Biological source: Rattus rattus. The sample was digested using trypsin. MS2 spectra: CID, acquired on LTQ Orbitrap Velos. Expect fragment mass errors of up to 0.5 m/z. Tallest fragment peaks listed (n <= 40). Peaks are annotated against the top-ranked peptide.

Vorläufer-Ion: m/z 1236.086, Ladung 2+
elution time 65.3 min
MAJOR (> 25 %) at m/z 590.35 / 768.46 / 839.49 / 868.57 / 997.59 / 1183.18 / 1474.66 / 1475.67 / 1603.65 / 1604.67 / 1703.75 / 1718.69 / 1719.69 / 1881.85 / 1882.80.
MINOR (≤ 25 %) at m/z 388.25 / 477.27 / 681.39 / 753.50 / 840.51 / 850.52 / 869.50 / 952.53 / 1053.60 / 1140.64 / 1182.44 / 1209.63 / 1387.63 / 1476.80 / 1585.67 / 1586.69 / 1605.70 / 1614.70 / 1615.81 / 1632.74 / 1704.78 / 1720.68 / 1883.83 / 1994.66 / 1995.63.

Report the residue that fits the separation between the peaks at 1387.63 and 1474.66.
Gap: 87.03 | Match: serine (S) | Residue mass: 87.03

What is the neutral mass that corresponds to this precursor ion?
The neutral mass is 2470.157 Da, from (m/z − 1.00728) × 2.

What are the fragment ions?
477.27 (b2), 590.35 (b3), 681.39 (y6), 753.50 (b4), 768.46 (y7), 839.49 (y8), 850.52 (b5-18), 868.57 (b5), 869.50 (b5 13C), 952.53 (y9), 997.59 (b6), 1053.60 (y10), 1140.64 (y11), 1209.63 (y12-18), 1387.63 (y13), 1474.66 (y14), 1475.67 (y14 13C), 1585.67 (y15-18), 1586.69 (y15-18 13C), 1603.65 (y15), 1604.67 (y15 13C), 1614.70 (b12-18), 1615.81 (b12-18 13C), 1632.74 (b12), 1703.75 (b13), 1704.78 (b13 13C), 1718.69 (y16), 1719.69 (y16 13C), 1881.85 (y17), 1882.80 (y17 13C), 1994.66 (y18), 1995.63 (y18 13C)

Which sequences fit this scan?
[iTRAQ8plex]-TALYDESC[Carbamidomethyl]SSTLASTFSNGR [near certain]